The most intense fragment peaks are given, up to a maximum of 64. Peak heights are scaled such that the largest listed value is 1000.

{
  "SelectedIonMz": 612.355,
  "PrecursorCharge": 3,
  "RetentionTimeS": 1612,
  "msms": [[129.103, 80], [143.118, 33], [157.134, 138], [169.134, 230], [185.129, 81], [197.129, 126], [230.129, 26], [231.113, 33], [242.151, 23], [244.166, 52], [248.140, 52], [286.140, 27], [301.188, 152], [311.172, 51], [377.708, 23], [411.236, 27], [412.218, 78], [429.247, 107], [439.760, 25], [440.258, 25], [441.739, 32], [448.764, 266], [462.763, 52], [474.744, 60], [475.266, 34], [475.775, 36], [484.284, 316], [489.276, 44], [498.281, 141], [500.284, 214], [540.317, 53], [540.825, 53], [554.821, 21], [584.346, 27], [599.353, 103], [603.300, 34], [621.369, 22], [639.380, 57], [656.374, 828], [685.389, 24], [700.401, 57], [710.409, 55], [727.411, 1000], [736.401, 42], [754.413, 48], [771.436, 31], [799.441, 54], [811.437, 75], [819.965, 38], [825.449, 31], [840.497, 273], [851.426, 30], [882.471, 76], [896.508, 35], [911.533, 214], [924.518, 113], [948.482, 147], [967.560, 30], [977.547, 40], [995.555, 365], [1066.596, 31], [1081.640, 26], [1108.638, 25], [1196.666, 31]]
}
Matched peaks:
y2: 244.166
y3: 301.188
y4: 429.247
y5: 500.284
y6: 599.353
y7: 656.374
y8: 727.411
y9: 840.497
y10: 911.533
y12: 1081.640
y13: 1196.666
y17(2+): 819.965
b2: 197.129
b3: 311.172
b4: 412.218
b5: 540.317
b6: 639.380
b7: 754.413
b7(2+): 377.708
b8: 811.437
b9: 924.518
b9(2+): 462.763
b10: 995.555
b10(2+): 498.281
b11: 1108.638
b11(2+): 554.821
y1-18: 129.103
y4-18: 411.236
b6-18: 621.369
b7-18: 736.401
b10-18: 977.547
b10-18(2+): 489.276
a2: 169.134
a10: 967.560
int IA-28: 157.134
int IA: 185.129
int GIA: 242.151
int DGI: 286.140
Candidate peptides:
  PVNTKVDGIAIAGVAQGPK (99%)
Calculated monoisotopic mass: 1834.0312 Da | Share of listed intensity explained: 76% | Cleavages seen: 16 of 18 | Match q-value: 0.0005 | Taxon: Methanococcus maripaludis | Precursor neutral mass: 1834.043 Da | Residues whose order the peaks leave open: P1-V2, P18-K19

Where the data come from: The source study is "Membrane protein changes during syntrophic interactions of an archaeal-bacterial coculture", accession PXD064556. The study covers Nitratidesulfovibrio vulgaris str. Hildenborough and Methanococcus maripaludis S2. Sample conditions: treatment: monoculture; material: whole cells; medium: CCMA medium, anaerobic, 37 °C; time: stationary phase. Proteins were subjected to digestion with trypsin. Instrument: Orbitrap Exploris 480 (fragmentation by HCD).